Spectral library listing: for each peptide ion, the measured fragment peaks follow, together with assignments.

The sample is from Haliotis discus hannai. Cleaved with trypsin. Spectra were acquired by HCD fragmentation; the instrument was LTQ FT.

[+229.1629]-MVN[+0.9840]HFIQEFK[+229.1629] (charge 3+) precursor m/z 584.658
120.081(49) "imm(F)"; 136.076(3); 175.119(3); 176.159(2); 182.081(3); 188.160(2); 212.103(1); 216.393(7);
216.402(2); 225.098(2); 230.170(28) "tag ion"; 233.164(3); 235.107(1); 236.066(2); 241.081(1); 242.149(2) "int. IQ";
248.181(3); 253.118(1); 258.108(1) "int. QE"; 301.843(2); 333.215(2) "a1"; 333.683(3); 334.691(2); 342.688(19);
343.254(2); 347.680(3) "b4-H2O^2"; 356.185(2); 356.686(56) "b4^2"; 361.210(8) "b1"; 376.275(24) "y1"; 381.720(2) "y4-H2O^2"; 416.223(6);
430.220(10) "b5^2"; 432.284(2) "a2"; 458.281(2); 460.279(7) "b2"; 477.306(4); 486.762(2) "b6^2"; 503.320(2); 520.329(2);
523.344(30) "y2"; 550.791(1) "b7^2"; 558.345(1); 574.302(3); 575.306(100) "b3"; 586.342(2); 634.376(5) "y3-H2O"; 652.386(18) "y3";
662.370(1); 684.369(8) "a4"; 686.392(11); 694.352(2) "b4-H2O"; 711.363(1); 712.364(34) "b4"; 717.340(3); 762.435(4) "y4-H2O";
763.418(11) "y4-NH3"; 780.445(15) "y4"; 817.432(5); 831.439(2) "a5"; 858.490(1); 859.433(3) "b5"; 859.494(2); 893.528(8) "y5"
Probability correct: 99%

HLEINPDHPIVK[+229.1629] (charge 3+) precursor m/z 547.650
120.081(6); 136.076(11); 138.066(5); 158.092(10); 173.149(5); 175.119(59); 176.159(7); 178.134(9);
183.149(16); 186.153(5); 188.159(7); 211.144(9); 213.087(7); 215.139(6); 223.155(30) "a2"; 230.170(100) "tag ion";
243.134(8); 248.180(11); 251.150(27) "b2"; 284.124(6); 301.206(5); 312.177(5); 315.259(21); 333.216(4);
343.254(28); 350.145(9) "int. PDH"; 361.210(6); 362.182(17) "b3-H2O"; 376.275(64) "y1"; 380.193(8) "b3"; 402.767(5); 433.297(34);
474.294(5); 475.302(5); 475.344(43) "y2"; 493.277(7) "b4"; 504.334(6); 507.268(4); 538.262(22); 539.265(23);
555.334(16); 561.318(4); 574.365(5); 575.360(5); 588.427(14) "y3"; 607.319(10) "b5"; 626.371(8); 627.375(10);
645.403(4); 646.402(5); 685.480(42) "y4"; 692.356(5); 732.408(5); 741.867(5); 750.341(7); 751.344(18);
752.404(5); 790.436(5); 819.399(6) "b7"; 864.439(4); 919.499(6); 935.476(16); 936.475(18); 938.488(18)
Probability correct: 99%